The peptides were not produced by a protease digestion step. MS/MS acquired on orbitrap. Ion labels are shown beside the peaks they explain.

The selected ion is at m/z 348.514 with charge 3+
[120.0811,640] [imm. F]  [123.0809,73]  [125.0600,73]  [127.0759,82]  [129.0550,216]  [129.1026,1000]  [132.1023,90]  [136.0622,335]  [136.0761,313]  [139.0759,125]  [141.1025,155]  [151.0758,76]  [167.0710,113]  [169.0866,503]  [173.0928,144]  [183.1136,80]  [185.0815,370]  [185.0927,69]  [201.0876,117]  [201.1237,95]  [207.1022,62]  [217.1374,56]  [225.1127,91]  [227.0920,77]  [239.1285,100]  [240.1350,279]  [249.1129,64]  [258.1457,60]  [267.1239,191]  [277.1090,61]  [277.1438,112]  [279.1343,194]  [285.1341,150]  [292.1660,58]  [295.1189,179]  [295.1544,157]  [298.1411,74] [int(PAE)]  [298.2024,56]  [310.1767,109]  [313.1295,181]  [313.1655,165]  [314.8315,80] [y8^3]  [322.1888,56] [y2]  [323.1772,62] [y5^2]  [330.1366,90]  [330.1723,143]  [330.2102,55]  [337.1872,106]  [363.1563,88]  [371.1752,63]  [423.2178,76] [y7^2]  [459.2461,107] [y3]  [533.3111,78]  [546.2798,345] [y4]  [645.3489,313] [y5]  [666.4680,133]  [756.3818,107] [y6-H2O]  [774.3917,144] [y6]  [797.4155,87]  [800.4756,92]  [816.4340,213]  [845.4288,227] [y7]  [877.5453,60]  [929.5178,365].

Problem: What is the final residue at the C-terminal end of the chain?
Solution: Phenylalanine, symbol F.

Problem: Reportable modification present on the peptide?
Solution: No modifications to list.

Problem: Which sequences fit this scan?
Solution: TPAEVSHRF (prob. 99%)